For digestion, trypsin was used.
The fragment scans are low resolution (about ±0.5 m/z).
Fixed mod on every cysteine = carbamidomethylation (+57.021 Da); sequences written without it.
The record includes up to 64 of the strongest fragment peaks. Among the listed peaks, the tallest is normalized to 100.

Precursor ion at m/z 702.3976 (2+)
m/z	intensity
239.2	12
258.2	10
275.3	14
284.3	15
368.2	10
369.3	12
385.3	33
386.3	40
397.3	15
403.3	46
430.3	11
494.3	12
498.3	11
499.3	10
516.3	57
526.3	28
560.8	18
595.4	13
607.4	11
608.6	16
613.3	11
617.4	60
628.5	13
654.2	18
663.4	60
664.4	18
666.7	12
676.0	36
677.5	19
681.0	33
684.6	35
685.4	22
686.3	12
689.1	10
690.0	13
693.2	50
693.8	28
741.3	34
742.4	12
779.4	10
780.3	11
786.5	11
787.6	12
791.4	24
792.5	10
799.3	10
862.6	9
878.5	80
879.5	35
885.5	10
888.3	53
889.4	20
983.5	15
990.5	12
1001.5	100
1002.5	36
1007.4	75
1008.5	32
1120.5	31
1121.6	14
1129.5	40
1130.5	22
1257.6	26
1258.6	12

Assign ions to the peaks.
403.3: y3
516.3: y4
663.4: y5
791.4: y6
878.5: y7
1007.4: y8
1120.5: y9
560.8: y9++
617.4: y10++
284.3: b3
397.3: b4
526.3: b5
613.3: b6
741.3: b7
888.3: b8
1001.5: b9
1129.5: b10
1257.6: b11
258.2: y2-NH3
990.5: y8-NH3
595.4: b6-H2O
983.5: b9-H2O
369.3: a4
498.3: a5 or y4-H2O
693.2: p-H2O++
664.4: y5 iso1
742.4: b7 iso1
792.5: y6 iso1
879.5: y7 iso1
889.4: b8 iso1
1002.5: b9 iso1
1008.5: y8 iso1
1121.6: y9 iso1
1130.5: b10 iso1
1258.6: b11 iso1

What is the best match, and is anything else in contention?
VALLESQFLQQK - high

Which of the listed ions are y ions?
y3, y4, y5, y6, y7, y8, y9 and y10.

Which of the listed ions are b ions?
b3, b4, b5, b6, b7, b8, b9, b10 and b11.

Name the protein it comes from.
Serine/threonine-protein kinase 10 (CGI_10009786, K1PC81), residues 976 to 987 (not unique: other genes encoding it, 8).